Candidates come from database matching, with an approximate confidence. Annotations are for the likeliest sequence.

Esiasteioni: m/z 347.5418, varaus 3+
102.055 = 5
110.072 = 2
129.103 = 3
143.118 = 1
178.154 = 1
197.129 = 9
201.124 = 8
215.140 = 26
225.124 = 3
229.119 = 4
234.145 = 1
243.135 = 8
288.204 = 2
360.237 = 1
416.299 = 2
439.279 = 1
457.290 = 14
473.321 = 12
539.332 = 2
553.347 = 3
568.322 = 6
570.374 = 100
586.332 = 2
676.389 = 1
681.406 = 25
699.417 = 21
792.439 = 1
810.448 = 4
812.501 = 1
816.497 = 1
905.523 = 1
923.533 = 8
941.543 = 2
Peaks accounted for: y2 at 288.204, y3 at 416.299, y4 at 473.321, y5 at 570.374, y6 at 699.417, y7 at 812.501, y8 at 941.543, b2 at 229.119, y5-NH3 at 553.347, y6-H2O at 681.406, y8-H2O at 923.533, a2 at 201.124, internal EI-CO at 215.140, internal EI-H2O at 225.124, internal EI at 243.135, internal PGKR at 439.279, imm E at 102.055
Candidate: VEIEPGKRI
How sure: almost certain, 99%
Chemical formula: C46H81N13O14 | Monoisotopic mass: 1039.6026 Da | Precursor error: +0.9 ppm | Intensity explained: 81% | Bond coverage: 7 of 8 | Protein: Ras-related protein Rab-39B (RAB39B, Q96DA2) | Position in protein: 50-58 | Observed mass: 1039.604 Da | Residues whose order the peaks leave open: R8-I9

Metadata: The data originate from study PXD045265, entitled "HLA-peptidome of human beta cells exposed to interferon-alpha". The sample was taken from Homo sapiens. Sample conditions: strain: ECN90 beta-cell line; material: pancreatic beta cells; treatment: interferon-alpha; fraction: odd HPLC fractions pool. No protease was added before measurement. The mass spectrometer used for acquisition was Q Exactive HF.